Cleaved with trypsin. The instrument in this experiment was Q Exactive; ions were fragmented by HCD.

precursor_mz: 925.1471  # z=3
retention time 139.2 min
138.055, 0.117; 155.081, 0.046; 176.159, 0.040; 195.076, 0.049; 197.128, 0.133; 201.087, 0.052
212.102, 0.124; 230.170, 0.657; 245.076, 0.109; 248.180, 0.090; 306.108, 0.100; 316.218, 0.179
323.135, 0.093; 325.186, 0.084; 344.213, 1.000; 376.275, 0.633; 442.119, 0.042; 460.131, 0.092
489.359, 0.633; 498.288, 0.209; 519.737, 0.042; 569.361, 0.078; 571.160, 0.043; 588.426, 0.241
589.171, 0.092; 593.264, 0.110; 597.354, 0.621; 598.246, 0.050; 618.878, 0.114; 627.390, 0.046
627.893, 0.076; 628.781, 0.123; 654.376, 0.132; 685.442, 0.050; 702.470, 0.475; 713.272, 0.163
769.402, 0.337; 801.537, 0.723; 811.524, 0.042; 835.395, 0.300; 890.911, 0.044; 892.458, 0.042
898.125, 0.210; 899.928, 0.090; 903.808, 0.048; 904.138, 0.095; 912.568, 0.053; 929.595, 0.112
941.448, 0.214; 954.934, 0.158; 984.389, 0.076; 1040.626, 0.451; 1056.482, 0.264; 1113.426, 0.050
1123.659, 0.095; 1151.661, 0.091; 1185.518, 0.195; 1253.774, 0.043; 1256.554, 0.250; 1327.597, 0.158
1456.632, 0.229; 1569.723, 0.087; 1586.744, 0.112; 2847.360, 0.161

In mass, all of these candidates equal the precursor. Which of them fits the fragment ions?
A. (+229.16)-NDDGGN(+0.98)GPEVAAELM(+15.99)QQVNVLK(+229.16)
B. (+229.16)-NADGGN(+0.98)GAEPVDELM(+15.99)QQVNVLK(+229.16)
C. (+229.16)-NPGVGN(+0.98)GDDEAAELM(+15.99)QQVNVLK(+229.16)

Option C: (+229.16)-NPGVGN(+0.98)GDDEAAELM(+15.99)QQVNVLK(+229.16).

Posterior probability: 0.90
Marked peaks: {"344.21": "b1", "801.54": "y5", "230.17": "cleaved tag", "489.36": "y2", "376.28": "y1", "597.35": "b4", "702.47": "y4", "1040.63": "y7-NH3", "769.40": "b6", "1056.48": "b9", "1256.55": "b11", "588.43": "y3", "1456.63": "b13", "941.45": "b8", "498.29": "b3", "1185.52": "b10", "316.22": "a1", "1327.60": "b12", "654.38": "b5", "929.60": "y6", "245.08": "int(DE)", "904.14": "precursor-CH4SO 3+ 13C", "1569.72": "b14", "569.36": "a4", "912.57": "y6-NH3", "201.09": "int(EA)", "685.44": "y4-NH3", "903.81": "precursor-CH4SO 3+", "155.08": "int(PG)", "1253.77": "y9-CH4SO"}